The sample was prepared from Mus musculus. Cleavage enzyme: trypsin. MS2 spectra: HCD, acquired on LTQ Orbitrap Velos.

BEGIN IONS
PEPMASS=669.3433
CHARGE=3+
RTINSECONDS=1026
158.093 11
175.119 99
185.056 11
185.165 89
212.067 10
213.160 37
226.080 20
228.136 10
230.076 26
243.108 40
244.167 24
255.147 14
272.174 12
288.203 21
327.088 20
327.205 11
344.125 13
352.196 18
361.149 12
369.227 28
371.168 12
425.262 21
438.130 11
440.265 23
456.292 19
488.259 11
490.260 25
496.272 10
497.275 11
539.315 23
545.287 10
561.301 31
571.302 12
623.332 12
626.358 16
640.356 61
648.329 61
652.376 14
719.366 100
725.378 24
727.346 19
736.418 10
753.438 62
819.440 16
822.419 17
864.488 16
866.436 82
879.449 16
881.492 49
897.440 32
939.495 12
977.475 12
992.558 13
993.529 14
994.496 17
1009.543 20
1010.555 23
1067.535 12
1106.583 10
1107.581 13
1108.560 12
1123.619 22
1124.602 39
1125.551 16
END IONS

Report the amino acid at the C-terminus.
Arginine [R].

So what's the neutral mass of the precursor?
The expression (m/z − 1.00728) × 3 evaluates to 2005.008 Da.

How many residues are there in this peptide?
It contains 20 residues.

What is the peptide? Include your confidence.
IVAERPGTN(deam)STGPGPMAPPR
Assignment confidence: 0.90
Other possibilities: none

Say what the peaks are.
y1-17 = 158.093 | y1 = 175.119 | a2 = 185.165 | b2 = 213.160 | y2-17 = 255.147 | y2 = 272.174 | y3-17 = 352.196 | y3 = 369.227 | y4 = 440.265 | y5 = 571.302 | y7 = 725.378 | y8 = 822.419 | y9 = 879.449 | y18^2 = 897.440 | b9 = 939.495 | y11 = 1067.535

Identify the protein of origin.
Transcription intermediary factor 1-beta (Trim28, Q62318), residues 409 to 428.